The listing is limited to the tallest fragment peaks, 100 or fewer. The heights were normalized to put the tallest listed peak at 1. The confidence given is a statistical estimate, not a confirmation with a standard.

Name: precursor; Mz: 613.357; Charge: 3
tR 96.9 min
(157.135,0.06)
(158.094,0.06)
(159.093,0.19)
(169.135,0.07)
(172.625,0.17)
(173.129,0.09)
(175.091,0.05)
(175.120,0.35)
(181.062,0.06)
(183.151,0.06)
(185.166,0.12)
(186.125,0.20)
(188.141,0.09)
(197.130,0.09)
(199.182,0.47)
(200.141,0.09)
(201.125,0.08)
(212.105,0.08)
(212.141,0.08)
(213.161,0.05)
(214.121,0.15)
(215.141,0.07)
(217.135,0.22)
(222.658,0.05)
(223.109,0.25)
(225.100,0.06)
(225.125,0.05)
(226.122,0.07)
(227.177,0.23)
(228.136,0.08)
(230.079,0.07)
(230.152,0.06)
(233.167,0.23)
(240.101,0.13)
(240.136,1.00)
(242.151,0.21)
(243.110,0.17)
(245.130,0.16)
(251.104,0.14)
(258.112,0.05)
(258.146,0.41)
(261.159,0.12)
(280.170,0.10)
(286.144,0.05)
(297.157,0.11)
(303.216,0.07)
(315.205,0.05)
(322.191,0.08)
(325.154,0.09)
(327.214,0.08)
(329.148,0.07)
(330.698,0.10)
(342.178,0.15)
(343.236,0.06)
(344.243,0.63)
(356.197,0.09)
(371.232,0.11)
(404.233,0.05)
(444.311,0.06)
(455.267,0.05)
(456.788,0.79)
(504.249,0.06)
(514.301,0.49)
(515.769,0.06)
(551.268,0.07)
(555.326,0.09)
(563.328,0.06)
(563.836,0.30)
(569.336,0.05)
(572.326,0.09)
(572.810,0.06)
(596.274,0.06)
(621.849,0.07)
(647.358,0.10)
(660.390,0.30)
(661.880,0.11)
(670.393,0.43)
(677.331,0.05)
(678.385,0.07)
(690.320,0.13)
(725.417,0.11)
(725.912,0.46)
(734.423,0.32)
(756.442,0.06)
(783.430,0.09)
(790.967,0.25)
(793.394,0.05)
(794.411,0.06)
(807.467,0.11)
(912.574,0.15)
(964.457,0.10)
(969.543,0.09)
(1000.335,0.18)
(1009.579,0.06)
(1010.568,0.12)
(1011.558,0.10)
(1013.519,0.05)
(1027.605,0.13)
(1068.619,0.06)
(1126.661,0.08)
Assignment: no peptide assigned
Precursor neutral mass: 1837.049 Da

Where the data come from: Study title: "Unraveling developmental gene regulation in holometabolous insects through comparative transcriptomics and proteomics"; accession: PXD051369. The sample is from Bombyx mori. Recorded for this sample: material: whole animal; time: egg, freshly laid (white); stage: egg. Digestion: trypsin. The spectra come from Orbitrap Exploris 480, and fragmentation was by HCD.